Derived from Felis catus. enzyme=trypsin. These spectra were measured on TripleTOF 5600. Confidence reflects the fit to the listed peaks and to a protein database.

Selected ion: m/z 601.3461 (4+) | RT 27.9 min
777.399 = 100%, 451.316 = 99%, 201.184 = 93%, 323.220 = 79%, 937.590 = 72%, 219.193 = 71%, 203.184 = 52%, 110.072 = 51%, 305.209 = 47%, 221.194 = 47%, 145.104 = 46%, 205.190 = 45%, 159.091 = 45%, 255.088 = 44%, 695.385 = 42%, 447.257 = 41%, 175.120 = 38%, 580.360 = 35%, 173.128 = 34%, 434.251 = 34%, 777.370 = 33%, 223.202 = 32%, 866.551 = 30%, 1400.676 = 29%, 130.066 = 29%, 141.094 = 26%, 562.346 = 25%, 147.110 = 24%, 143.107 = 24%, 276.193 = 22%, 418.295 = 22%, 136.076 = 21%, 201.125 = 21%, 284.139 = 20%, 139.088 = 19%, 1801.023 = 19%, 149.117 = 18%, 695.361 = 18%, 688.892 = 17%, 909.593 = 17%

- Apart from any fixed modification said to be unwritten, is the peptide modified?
  Yes, list an iTRAQ 8-plex tag on the N-terminus, an iTRAQ 8-plex tag on K2 and an iTRAQ 8-plex tag on K13.

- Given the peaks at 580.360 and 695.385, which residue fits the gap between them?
  Spacing 115.025 -> aspartate (D), residue mass 115.027.

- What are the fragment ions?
  159.091 [immonium W], 305.209 [intact tag], 434.251 [b1], 451.316 [y1], 562.346 [y2-H2O], 580.360 [y2], 688.892 [b7-H2O++], 695.385 [y3], 866.551 [b2], 909.593 [a3], 937.590 [b3]

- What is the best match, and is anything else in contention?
  - [+304.2054]-EK[+304.2054]APWSSLSIDEK[+304.2054]	0.99

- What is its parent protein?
  Cytochrome c oxidase subunit 4 (COX4I1, A0ABI7WGZ5), residues 75 to 87.

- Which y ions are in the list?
  y1, y2 and y3.

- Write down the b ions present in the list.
  b1, b2 and b3.